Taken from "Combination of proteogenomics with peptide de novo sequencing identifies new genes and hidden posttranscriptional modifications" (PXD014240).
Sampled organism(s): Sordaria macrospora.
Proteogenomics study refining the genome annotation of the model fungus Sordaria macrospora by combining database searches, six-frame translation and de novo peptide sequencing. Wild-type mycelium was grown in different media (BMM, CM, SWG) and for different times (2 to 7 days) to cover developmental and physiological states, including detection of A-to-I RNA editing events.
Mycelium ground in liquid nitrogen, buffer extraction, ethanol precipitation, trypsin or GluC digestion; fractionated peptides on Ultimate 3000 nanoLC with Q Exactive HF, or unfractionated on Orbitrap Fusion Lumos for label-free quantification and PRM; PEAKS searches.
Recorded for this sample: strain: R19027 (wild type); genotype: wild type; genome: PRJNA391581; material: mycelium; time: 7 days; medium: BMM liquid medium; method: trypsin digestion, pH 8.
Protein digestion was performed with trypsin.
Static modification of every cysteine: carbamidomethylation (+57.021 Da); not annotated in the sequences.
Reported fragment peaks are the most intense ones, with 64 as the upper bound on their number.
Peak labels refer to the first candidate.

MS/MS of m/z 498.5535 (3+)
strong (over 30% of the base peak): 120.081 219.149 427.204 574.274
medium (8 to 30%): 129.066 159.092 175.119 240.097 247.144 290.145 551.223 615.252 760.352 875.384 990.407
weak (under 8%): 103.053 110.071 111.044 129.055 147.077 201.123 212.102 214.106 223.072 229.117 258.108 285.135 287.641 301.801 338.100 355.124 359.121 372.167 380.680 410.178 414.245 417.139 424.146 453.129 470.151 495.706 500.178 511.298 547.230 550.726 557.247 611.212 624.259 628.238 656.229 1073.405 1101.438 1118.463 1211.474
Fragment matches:
  175.12 y1 +R
  290.15 y2 +D
  427.20 y3 +H
  214.11 y3(2+)
  574.27 y4 +F
  287.64 y4(2+)
  760.35 y5 +W
  380.68 y5(2+)
  875.38 y6 +D
  990.41 y7 +D
  495.71 y7(2+)
  1118.46 y8 +Q
  624.26 y9(2+) +E
  247.14 b2 +FV
  410.18 y3-NH3
  557.25 y4-NH3
  372.17 y5-NH3(2+)
  1101.44 y8-NH3
  550.73 y8-H2O(2+)
  551.22 y8-NH3(2+)
  615.25 y9-H2O(2+)
  219.15 a2
  201.12 internal VE-CO
  229.12 internal VE
  240.10 internal EQ-H2O
  258.11 internal EQ
  285.14 internal FH
  359.12 internal QDD
  417.14 internal DDW
  110.07 imm H
  120.08 imm F
  159.09 imm W
Plausible peptides:
1) FVEQDDWFHDR | 99%
Mods: none
Elemental formula: C68H88N18O21
Error: +1.0 ppm
Protein: PX domain-containing protein (SMACR_04449, A0A8S8ZUJ2)
Residues: 328-338
Order taken from the database: F1-V2